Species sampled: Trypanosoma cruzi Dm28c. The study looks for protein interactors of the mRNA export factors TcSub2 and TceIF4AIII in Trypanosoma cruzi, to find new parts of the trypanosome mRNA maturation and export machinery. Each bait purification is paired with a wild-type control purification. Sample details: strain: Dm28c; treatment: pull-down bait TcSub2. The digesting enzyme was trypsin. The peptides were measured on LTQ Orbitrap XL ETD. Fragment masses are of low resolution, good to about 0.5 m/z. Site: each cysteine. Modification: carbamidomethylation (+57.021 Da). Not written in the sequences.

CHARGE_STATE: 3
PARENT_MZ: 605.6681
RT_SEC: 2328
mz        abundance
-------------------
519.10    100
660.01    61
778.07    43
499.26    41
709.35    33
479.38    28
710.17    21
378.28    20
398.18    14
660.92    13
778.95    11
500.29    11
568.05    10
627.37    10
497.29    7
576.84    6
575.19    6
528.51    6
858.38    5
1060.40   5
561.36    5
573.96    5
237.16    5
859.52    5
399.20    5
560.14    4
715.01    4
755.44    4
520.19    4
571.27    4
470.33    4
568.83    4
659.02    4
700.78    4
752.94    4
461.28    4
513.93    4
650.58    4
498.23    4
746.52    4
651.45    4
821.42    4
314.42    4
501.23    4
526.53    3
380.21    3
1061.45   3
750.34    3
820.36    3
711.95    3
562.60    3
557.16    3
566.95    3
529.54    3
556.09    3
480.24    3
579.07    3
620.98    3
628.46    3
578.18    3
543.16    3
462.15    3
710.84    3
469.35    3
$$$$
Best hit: LFHVFVDSDKKPQVR (0.99)
PTMs: none | Elemental formula: C84H131N23O22 | Precursor mass error: -0.8 ppm | Matched intensity: 67% | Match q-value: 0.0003 | Observed mass: 1813.982 Da | Residues the ladder does not order: F5-D7, S8-D9, P12-R15
Assignments: 378.28 is y6(2+), 380.21 is b3-H2O, 398.18 is b3, 399.20 is b3 13C, 479.38 is y8(2+), 497.29 is b4, 499.26 is y4, 500.29 is y4 13C, 519.10 is y13(3+), 568.05 is y14(3+), 627.37 is y5, 628.46 is y5 13C, 659.02 is b11(2+), 660.01 is y11(2+), 709.35 is y12(2+), 755.44 is y6, 778.07 is y13(2+), 858.38 is b7, 1060.40 is b9, 1061.45 is b9 13C